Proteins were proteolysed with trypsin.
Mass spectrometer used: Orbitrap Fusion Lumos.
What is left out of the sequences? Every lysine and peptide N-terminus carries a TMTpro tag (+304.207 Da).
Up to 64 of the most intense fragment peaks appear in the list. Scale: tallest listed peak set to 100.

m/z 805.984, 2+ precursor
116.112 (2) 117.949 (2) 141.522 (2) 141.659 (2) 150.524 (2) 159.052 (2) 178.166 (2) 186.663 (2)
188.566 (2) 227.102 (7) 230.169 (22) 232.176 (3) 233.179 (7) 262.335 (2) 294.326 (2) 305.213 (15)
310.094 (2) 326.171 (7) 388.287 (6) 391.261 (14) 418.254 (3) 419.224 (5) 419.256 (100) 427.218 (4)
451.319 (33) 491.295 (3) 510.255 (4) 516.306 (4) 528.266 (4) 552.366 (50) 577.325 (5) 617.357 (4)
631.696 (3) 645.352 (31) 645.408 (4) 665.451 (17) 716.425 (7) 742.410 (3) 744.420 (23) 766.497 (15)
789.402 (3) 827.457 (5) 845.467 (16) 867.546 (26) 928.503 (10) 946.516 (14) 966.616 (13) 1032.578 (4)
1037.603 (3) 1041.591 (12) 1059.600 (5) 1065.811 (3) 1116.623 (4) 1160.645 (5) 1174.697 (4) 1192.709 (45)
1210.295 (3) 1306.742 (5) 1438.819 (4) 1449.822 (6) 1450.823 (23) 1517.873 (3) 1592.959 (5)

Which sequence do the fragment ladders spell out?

The precursor ion at m/z 805.984 carries charge 2+, so its neutral mass is 1609.953 Da.

y ions read from the C-terminal end; the starting point is water plus a proton (19.018):
y1 451.319: +432.301 = K(+304.21)
y2 552.366: +101.047 = T
y3 665.451: +113.085 = L/I
y4 766.497: +101.046 = T
y5 867.546: +101.049 = T
y6 966.616: +99.070 = V
y8 1192.709: +226.093 = maybe E + P; order not shown
Interval from the last y ion to the full peptide (MH+): 418.25 = N with the terminal +304.21

In the b series, reading runs from the N-terminus and begins at a proton (1.007):
b1 419.256: +418.249 = N with the terminal +304.21
b2 516.306: +97.050 = P
b3 645.352: +129.046 = E
b4 744.420: +99.068 = V
b5 845.467: +101.047 = T
b6 946.516: +101.049 = T
b7 1059.600: +113.084 = L/I
b8 1160.645: +101.045 = T
Final b -> MH+ less water: 432.31 = K(+304.21)

Match = NPEVTTITK, mass (calc.) = 1609.954 Da. These steps cannot tell L from I.

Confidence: firm
Identified fragments: int PE = 227.102, whole tag = 305.213, int PEV = 326.171, a1 = 391.261, b1 = 419.256, int PEVT = 427.218, y1 = 451.319, b2 = 516.306, int PEVTT = 528.266, y2 = 552.366, a3 = 617.357, b3 = 645.352, y3 = 665.451, a4 = 716.425, b4 = 744.420, y4 = 766.497, b5-H2O = 827.457, b5 = 845.467, y5 = 867.546, b6-H2O = 928.503, b6 = 946.516, y6 = 966.616, b7-H2O = 1041.591, b7 = 1059.600, b8 = 1160.645, y8-H2O = 1174.697, y8 = 1192.709